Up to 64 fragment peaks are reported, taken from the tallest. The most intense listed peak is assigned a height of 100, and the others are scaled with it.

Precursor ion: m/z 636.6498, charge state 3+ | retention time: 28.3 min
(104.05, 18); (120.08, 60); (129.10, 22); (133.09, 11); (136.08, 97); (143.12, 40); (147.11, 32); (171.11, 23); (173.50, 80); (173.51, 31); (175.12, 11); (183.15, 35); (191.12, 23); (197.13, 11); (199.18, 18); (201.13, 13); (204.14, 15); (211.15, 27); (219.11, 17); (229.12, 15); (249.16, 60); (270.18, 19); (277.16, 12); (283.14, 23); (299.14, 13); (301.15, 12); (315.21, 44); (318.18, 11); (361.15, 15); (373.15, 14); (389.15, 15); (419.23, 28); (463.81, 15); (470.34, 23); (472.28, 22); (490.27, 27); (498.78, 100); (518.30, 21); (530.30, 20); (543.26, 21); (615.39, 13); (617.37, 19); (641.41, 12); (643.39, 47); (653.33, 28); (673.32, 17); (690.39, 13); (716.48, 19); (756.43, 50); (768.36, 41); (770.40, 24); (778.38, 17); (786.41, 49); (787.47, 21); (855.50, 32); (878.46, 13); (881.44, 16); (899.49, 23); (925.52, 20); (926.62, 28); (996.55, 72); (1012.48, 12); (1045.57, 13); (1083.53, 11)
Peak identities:
- 136.08: immonium Y
- 768.36: y7
- 143.12: a2
- 147.11: y1
- 419.23: y4
- 653.33: y6
- 490.27: y5
- 171.11: b2
- 129.10: y1-H2O
- 270.18: b3
- 104.05: immonium M
- 881.44: y8
- 204.14: y2
- 1012.48: y9
- 301.15: y3-NH3
- 1083.53: y10
- 318.18: y3
Peptide call: GLVYYTQAMIDYATNGK
Posterior probability: 0.99
Mods: none; Share of listed intensity explained: 26%; Cleavages seen: 12 of 16; Precursor neutral mass: 1906.928 Da

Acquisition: Taxonomy: Saccharomyces cerevisiae. Yeast OrthoRep populations carrying the Arabidopsis methionine synthases AtMS1 or AtMS2 were continuously evolved under rising selenomethionine in methionine-free medium. Label-free untargeted proteomics compared evolved with unevolved (starter) populations of each enzyme to assess target enzyme abundance and host methionine metabolic adaptation. The proteins were cleaved with trypsin. Dissociation method: HCD.